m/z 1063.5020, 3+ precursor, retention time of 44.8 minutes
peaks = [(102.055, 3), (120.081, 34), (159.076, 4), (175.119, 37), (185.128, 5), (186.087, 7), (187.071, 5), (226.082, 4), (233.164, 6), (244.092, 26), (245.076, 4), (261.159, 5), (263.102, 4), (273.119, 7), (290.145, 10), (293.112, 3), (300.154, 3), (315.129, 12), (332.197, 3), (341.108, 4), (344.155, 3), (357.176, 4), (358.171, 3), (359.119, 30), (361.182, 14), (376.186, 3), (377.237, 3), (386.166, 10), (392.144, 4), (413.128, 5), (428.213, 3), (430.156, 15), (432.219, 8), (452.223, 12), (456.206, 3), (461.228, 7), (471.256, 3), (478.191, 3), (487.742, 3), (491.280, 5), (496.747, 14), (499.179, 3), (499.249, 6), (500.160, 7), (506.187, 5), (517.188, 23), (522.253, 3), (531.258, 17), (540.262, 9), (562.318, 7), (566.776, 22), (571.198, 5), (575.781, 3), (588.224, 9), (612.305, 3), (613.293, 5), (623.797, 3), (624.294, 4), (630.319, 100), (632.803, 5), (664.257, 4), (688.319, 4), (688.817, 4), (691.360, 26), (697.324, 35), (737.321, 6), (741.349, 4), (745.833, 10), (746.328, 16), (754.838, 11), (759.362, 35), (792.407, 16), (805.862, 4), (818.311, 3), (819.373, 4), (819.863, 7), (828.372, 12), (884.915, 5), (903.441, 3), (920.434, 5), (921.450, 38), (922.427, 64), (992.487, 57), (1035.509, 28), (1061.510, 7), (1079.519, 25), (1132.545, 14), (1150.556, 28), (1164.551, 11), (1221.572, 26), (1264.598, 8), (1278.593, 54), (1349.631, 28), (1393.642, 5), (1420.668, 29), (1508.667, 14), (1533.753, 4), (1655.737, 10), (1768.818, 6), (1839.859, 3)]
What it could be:
1. (+229.16)-FNAETEASANEDFIAAGGEIYEPTAADR (confidence 99%)
Calculated monoisotopic mass: 3187.4785 Da
Mass error: +1.8 ppm
Explained intensity: 75%
Bond coverage: 26 of 27
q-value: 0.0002
Neutral mass: 3187.484 Da
Stretches of unproven order: P23-T24
Fragment matches:
  102.055 E immonium
  120.081 F immonium
  159.076 internal AS
  175.119 y1
  185.128 internal IA
  186.087 internal NA
  187.071 internal GE
  226.082 internal NE-H2O
  233.164 internal FI-CO
  244.092 internal NE
  245.076 internal ED
  261.159 internal FI
  263.102 internal DF
  273.119 y2-NH3
  290.145 y2
  293.112 internal YE
  300.154 internal GEI
  315.129 internal NAE
  332.197 internal FIA
  341.108 internal NED-H2O
  344.155 y3-NH3
  357.176 internal GGEI
  359.119 internal NED
  361.182 y3
  376.186 internal DFI
  377.237 b1
  392.144 internal EDF
  430.156 internal ANED
  432.219 y4
  456.206 internal PTAAD
  491.280 b2
  506.187 internal NEDF
  562.318 b3
  612.305 y6-H2O
  613.293 y6-NH3
  630.319 y6
  691.360 b4
  741.349 y7-H2O
  759.362 y7
  792.407 b5
  903.441 b6-H2O
  921.450 b6
  922.427 y8
  992.487 b7
  1035.509 y9
  1061.510 b8-H2O
  1079.519 b8
  1132.545 b9-H2O
  1150.556 b9
  1164.551 y10
  1221.572 y11
  1264.598 b10
  1278.593 y12
  1349.631 y13
  1393.642 b11
  1420.668 y14
  1508.667 b12
  1533.753 y15
  1655.737 b13
  1768.818 b14
  1839.859 b15

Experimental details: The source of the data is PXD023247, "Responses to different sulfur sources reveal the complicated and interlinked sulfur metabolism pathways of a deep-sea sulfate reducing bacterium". Species: Oceanidesulfovibrio marinus. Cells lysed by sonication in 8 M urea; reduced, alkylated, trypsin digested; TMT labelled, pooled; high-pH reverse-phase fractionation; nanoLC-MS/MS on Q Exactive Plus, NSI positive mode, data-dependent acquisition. Sample details: run type: fraction series; strain: CS1; material: cells. Proteins were subjected to digestion with trypsin. Precursors were fragmented using HCD; instrument: Q Exactive Plus.